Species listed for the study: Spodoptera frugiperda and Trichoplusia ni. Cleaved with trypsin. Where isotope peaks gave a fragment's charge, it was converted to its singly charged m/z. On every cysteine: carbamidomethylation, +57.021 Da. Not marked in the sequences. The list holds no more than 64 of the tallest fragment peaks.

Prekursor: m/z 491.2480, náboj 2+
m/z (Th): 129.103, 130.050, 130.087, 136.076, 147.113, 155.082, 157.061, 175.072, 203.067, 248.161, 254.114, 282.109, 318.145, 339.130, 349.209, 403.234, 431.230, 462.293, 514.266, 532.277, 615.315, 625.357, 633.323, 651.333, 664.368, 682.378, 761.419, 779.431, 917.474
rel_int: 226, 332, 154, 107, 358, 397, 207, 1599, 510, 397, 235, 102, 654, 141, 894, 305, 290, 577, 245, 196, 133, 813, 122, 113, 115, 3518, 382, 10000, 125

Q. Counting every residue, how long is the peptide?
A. 9 residues.

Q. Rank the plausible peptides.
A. DSPGYITTK
Confidence: 99%
Other candidates: none close

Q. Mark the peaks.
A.
129.103: y(1)-H2O
130.087: y(1)-NH3
136.076: immonium Y
147.113: y(1)
155.082: int(PG)
175.072: a(2)
203.067: b(2)
248.161: y(2)
282.109: b(3)-H2O
318.145: int(PGY)
339.130: b(4)-H2O
349.209: y(3)
431.230: int(PGYI)
462.293: y(4)
532.277: int(PGYIT)
625.357: y(5)
633.323: int(PGYITT)
664.368: y(6)-H2O
682.378: y(6)
761.419: y(7)-H2O
779.431: y(7)

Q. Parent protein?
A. Catalase (LOC118262513, A0A9E8G8F3, Spodoptera frugiperda), residues 20 to 28 (not unique: other genes encoding it, 2).